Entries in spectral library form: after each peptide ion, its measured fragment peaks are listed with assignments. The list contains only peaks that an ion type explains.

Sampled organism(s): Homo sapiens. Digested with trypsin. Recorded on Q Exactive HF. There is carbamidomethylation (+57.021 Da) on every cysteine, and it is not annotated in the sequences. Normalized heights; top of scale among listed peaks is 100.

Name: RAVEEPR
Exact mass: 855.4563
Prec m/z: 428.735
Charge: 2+
Peak m/z   Abund      annotation
112.087    7          R-NH3 immonium
157.109    7          y1-H2O
158.093    7          y1-NH3
175.119    28         y1
211.119    2          b2-NH3
254.161    4          y2-H2O
255.145    16         y2-NH3
272.172    100        y2
327.214    2          b3
401.216    2          y3
419.726    5          precursor-H2O++
420.224    10         precursor-NH3++
439.231    7          b4-NH3
456.257    19         b4
557.305    37         a5
568.270    8          b5-NH3
585.299    49         b5
629.327    5          y5
682.357    1          b6
700.363    13         y6
Reliability: 99%

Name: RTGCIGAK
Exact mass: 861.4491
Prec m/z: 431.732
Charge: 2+
Peak m/z   Abund      annotation
129.102    100        y1-H2O
130.087    67         y1-NH3
131.081    3          int TG-CO
147.113    76         y1
159.077    2          int TG
171.113    3          int IG
200.139    8          y2-H2O
201.123    3          y2-NH3
218.150    22         y2
238.108    9          b4++
275.171    26         y3
315.176    2          b3
323.161    3          b6++
388.257    3          y4
422.725    3          precursor-H2O++
423.219    11         precursor-NH3++
447.212    9          a4
458.181    3          b4-NH3
475.208    58         b4
560.297    34         a5
588.291    13         b5
617.317    11         a6
628.285    8          b6-NH3
645.314    68         b6
688.356    80         a7
706.349    4          y7
716.351    42         b7
Reliability: 99%

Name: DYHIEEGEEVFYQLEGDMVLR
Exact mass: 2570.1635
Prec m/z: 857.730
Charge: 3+
Peak m/z   Abund      annotation
110.072    13         H immonium
120.081    100        F immonium
136.076    94         Y immonium
175.119    47         y1
292.129    19         int YQ
416.158    18         b3
518.310    39         y4
529.243    14         b4
690.360    83         y6
819.401    99         y7
932.489    79         y8
973.386    15         b8
1060.540   19         y9
1102.432   74         b9
1201.492   71         b10
1223.629   19         y10
1348.576   20         b11
Reliability: 99%